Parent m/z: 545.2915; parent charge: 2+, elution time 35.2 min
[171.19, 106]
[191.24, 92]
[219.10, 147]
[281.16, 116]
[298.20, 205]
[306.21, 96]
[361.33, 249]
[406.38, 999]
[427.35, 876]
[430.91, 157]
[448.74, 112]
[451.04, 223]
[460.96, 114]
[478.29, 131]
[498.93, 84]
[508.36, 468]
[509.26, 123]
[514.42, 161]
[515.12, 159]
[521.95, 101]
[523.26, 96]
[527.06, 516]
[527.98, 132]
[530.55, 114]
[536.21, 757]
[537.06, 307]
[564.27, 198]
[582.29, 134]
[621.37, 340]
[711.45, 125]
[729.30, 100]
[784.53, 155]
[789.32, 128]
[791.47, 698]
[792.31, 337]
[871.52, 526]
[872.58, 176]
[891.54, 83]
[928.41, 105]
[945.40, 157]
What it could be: {"FASYLFSVR": "99%"}
Chemical formula: C53H76N12O13
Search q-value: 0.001
From protein: 26S proteasome regulatory non-ATPase subunit (Tb03.5L5.730, Q580S3)
Organism: Trypanosoma brucei
Observed mass: 1088.568 Da
Residues whose order the peaks leave open: F1-A2, S7-R9
Interpreted peaks:
191.24 → a2
219.10 → b2
306.21 → b3
361.33 → y3
508.36 → y4
509.26 → y4+i
536.21 → parent-H2O^2
564.27 → b5-H2O
582.29 → b5
621.37 → y5
711.45 → b6-H2O
729.30 → b6
784.53 → y6
871.52 → y7
872.58 → y7+i

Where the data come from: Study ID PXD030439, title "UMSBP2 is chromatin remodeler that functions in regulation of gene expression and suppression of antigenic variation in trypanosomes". The sample under study is from Trypanosoma brucei. Cell lysate passed over TbUMSBP2 affinity column; high-salt eluates separated by SDS-PAGE, bands excised and trypsin-digested; peptides analysed by LC-MS/MS on LTQ Orbitrap. The sample: material: cell lysate; treatment: affinity pull-down with TbUMSBP2 bait; extract: high-salt eluate, SDS-PAGE gel band, tryptic digest. The enzyme used for digestion was trypsin. Acquisition details: instrument LTQ Orbitrap, fragmentation CID. The fragment scans are low resolution (about ±0.5 m/z).